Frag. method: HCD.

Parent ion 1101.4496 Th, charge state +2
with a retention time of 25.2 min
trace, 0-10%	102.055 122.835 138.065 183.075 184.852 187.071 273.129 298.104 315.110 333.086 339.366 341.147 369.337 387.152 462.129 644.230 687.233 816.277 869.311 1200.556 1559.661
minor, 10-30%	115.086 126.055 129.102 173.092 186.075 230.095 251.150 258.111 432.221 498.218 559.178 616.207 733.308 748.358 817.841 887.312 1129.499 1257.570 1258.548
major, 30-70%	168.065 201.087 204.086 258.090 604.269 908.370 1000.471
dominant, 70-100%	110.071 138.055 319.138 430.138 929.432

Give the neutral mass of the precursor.
2200.885 Da = 2 × (m/z − 1.00728).

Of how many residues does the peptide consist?
A total of 21 residues.

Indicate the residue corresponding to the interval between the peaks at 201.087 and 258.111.
The gap is 57.024, which matches glycine (G), residue mass 57.021.

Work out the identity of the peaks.
319.138 → y(2) +HY
432.221 → y(3) +I
604.269 → y(5) +GD
733.308 → y(6) +E
929.432 → y(8) +PV
1000.471 → y(9) +A
1129.499 → y(10) +E
1200.556 → y(11) +A
1257.570 → y(12) +G
908.370 → y(17)²⁺
201.087 → b(2) +AE
258.111 → b(3) +G
387.152 → b(4) +E
644.230 → b(6) +PC[Carbamidomethyl]
816.277 → b(8) +GD
183.075 → b(2)-H2O
173.092 → a(2)
187.071 → internal-EG
230.095 → internal-PC[Carbamidomethyl]-CO
251.150 → internal-IH
258.090 → internal-PC[Carbamidomethyl]
315.110 → internal-PC[Carbamidomethyl]G
333.086 → internal-C[Carbamidomethyl]GD
430.138 → internal-PC[Carbamidomethyl]GD
462.129 → internal-C[Carbamidomethyl]GDE
498.218 → internal-PVEGD
559.178 → internal-PC[Carbamidomethyl]GDE
102.055 → Imm-E
110.071 → Imm-H

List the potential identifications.
#1 AEGEPC[Carbamidomethyl]GDEGAEAPVEGDIHY	confident

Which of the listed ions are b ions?
b2, b3, b4, b6 and b8.